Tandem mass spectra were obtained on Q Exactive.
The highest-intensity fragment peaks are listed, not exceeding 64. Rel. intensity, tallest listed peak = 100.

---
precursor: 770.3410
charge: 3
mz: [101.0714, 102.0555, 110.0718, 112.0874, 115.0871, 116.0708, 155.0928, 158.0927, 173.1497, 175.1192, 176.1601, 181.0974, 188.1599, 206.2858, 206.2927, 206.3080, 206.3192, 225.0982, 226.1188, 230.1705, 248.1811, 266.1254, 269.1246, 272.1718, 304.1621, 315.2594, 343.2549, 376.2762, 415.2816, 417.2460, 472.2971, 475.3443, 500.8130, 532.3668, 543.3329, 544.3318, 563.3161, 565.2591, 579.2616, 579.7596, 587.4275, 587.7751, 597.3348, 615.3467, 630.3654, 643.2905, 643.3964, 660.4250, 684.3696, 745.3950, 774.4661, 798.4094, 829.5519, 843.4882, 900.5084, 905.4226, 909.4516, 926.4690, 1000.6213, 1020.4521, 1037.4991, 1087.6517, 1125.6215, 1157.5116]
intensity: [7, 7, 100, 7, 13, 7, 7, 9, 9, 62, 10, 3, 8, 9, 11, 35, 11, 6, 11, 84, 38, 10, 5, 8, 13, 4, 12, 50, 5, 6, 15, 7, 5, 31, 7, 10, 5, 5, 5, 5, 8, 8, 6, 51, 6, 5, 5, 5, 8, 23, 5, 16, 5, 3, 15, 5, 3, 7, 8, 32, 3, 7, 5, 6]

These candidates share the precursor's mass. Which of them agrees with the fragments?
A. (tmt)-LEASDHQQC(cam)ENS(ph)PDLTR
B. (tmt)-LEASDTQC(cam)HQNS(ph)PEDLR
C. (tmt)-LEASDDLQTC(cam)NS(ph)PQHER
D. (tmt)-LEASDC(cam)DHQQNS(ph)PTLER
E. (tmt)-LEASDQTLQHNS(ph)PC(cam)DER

D

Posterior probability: 99%
Fragment assignments: Imm-Q at 101.07, Imm-E at 102.06, Imm-H at 110.07, Imm-R-NH3 at 112.09, y1-NH3 at 158.09, y1 at 175.12, tag ion at 230.17, HQ internal at 266.13, y2 at 304.16, a1 at 315.26, b1 at 343.25, y3 at 417.25, b2 at 472.30, b3 at 543.33, b8++ at 579.26, b8++ iso1 at 579.76, y5-H2O at 597.33, y5 at 615.35, b4 at 630.37, b9++ at 643.29, y6-H3PO4 at 684.37, b5 at 745.40, y7-H3PO4 at 798.41, b6 at 905.42, y8-H3PO4 at 926.47, b7 at 1020.45, b8 at 1157.51